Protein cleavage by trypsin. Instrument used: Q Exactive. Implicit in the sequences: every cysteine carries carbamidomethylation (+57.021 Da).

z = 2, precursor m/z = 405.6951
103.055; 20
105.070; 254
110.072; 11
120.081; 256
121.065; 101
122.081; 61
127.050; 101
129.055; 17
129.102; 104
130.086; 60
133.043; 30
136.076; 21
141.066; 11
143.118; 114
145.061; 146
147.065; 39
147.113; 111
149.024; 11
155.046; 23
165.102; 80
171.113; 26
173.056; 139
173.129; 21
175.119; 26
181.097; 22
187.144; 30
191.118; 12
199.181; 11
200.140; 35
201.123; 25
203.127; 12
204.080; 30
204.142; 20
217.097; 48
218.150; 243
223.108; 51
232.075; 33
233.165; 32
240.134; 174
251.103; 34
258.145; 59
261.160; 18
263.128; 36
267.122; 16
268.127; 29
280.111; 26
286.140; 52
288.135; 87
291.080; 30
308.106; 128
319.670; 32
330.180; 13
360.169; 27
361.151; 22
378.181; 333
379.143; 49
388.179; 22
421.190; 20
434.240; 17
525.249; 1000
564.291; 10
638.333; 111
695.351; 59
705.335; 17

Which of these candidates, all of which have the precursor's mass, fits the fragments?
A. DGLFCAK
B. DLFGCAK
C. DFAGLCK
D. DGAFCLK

A (DGLFCAK). Matching the b and y ions to the spectrum gives 10 for A, 4 for B, 2 for C and 5 for D.

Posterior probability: 99%
Labelled peaks:
* 147.113 = y_1+
* 218.150 = y_2+
* 378.181 = y_3+
* 525.249 = y_4+
* 263.128 = y_4++
* 638.333 = y_5+
* 319.670 = y_5++
* 695.351 = y_6+
* 173.056 = b_2+
* 286.140 = b_3+
* 129.102 = y_1-H2O+
* 130.086 = y_1-NH3+
* 200.140 = y_2-H2O+
* 201.123 = y_2-NH3+
* 360.169 = y_3-H2O+
* 361.151 = y_3-NH3+
* 155.046 = b_2-H2O+
* 268.127 = b_3-H2O+
* 145.061 = a_2+
* 258.145 = a_3+
* 143.118 = GL-CO internal
* 171.113 = GL internal
* 204.080 = CA-CO internal
* 232.075 = CA internal
* 233.165 = LF-CO internal
* 261.160 = LF internal
* 280.111 = FC-CO internal
* 308.106 = FC internal
* 379.143 = FCA internal
* 421.190 = LFC internal
* 120.081 = F immonium
* 133.043 = C(cam) immonium